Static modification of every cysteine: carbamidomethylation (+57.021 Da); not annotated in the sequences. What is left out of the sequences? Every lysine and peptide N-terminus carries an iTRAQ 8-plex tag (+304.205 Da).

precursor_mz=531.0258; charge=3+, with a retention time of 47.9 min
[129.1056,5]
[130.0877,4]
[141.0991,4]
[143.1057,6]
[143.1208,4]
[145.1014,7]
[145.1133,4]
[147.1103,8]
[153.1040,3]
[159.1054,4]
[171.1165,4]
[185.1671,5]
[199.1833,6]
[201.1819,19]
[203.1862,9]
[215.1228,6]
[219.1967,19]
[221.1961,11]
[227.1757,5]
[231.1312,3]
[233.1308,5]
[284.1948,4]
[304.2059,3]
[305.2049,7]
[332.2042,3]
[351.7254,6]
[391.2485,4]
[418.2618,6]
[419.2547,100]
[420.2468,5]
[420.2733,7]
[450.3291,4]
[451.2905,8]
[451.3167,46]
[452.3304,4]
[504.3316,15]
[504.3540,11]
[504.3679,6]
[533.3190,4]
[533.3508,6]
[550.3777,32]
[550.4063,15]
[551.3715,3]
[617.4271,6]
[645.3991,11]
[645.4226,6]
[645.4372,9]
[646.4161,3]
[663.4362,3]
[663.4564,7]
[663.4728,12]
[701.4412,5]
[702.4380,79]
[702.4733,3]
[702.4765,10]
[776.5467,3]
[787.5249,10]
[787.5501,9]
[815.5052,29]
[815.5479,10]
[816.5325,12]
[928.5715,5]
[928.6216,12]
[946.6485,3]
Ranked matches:
  NIIGLLLVK - 50%
  NIIGLILVK - 50%
Neutral mass: 1590.056 Da
Marked peaks (best match): 451.32: y1, 550.38: y2, 663.47: y3, 776.55: y4, 946.65: y6, 419.25: b1, 645.42: b3, 702.44: b4, 928.62: b6, 533.35: y2-NH3, 504.35: a2, 617.43: a3, 227.18: II internal, 284.19: IIG internal

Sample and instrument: The biological source of the sample is Arachis hypogaea. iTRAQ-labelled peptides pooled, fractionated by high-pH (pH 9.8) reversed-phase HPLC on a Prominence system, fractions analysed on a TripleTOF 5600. Sample details: run type: fraction series; material: shell; extract: high-pH reversed-phase peptide fraction; itraq channels: mixed treatment conditions. Digestion protease: trypsin. Instrument: TripleTOF 5600.